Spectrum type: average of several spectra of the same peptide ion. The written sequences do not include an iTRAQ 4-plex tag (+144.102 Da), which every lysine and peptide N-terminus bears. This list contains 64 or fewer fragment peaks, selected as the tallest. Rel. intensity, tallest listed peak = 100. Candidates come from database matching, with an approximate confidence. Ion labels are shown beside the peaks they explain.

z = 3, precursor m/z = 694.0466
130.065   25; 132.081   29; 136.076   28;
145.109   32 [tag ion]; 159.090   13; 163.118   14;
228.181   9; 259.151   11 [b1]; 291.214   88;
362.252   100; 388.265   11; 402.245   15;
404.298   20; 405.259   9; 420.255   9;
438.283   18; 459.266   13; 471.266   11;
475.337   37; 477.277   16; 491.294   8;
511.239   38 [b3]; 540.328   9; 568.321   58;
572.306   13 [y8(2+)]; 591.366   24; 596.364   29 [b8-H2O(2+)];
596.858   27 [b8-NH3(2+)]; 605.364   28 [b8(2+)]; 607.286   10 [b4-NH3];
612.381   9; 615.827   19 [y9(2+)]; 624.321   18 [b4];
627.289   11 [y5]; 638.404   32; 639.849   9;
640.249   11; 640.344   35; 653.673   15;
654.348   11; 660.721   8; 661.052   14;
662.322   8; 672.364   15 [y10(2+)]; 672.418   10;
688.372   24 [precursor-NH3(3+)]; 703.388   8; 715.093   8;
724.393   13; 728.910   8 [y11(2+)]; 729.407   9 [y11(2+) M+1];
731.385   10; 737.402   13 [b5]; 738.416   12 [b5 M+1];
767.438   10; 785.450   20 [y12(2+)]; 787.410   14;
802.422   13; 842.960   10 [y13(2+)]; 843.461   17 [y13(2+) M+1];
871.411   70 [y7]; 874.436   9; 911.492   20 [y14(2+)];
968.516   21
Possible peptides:
1) NHDLLLSKPFSSMFR | secure, 99%
Modified residues: only the fixed ones; Chemical formula: C89[13C]6H150N24[15N]2O24S; Monoisotopic mass: 2079.1179 Da; Backbone bonds with an ion: 9 of 14; Residues the ladder does not order: P9-F10, S11-R15

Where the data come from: The biological source of the sample is Plasmodium falciparum. Fragment ions were generated by HCD.